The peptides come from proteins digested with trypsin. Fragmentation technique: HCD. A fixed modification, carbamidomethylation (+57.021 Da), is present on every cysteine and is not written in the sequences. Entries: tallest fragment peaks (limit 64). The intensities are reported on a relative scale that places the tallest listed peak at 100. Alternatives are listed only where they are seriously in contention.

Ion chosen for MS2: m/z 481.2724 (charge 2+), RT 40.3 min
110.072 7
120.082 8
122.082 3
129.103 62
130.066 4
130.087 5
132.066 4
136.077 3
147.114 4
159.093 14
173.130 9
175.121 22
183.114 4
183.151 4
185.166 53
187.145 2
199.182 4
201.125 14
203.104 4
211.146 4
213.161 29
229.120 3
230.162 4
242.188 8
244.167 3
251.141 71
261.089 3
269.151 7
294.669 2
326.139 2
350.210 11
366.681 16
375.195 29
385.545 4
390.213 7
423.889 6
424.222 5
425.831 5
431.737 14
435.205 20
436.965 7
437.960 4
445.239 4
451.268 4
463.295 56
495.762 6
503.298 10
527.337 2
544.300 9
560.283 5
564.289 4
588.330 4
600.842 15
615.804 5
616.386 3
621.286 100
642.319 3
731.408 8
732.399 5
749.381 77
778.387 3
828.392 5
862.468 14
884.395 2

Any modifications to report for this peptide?
Modifications to report: none.

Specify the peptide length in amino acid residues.
Length: 7 residues.

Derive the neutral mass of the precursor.
M = (m/z − 1.00728) × 2 = 960.530 Da.

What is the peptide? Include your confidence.
VLKWMER [98%]

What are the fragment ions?
ion	m/z
W immonium	159.093
y1	175.121
a2	185.166
b2	213.161
internal LK	242.188
y5-NH3(2+)	366.681
y5(2+)	375.195
y6(2+)	431.737
y3	435.205
b4	527.337
y4	621.286
y5	749.381
y6	862.468

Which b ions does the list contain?
b2 and b4.

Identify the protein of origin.
Alanyl-tRNA editing protein Aarsd1 (AARSD1, Q9BTE6), residues 246 to 252.

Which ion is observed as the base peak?
The peak at m/z 621.286 is y4: the last 4 residues (WMER), charge 1+.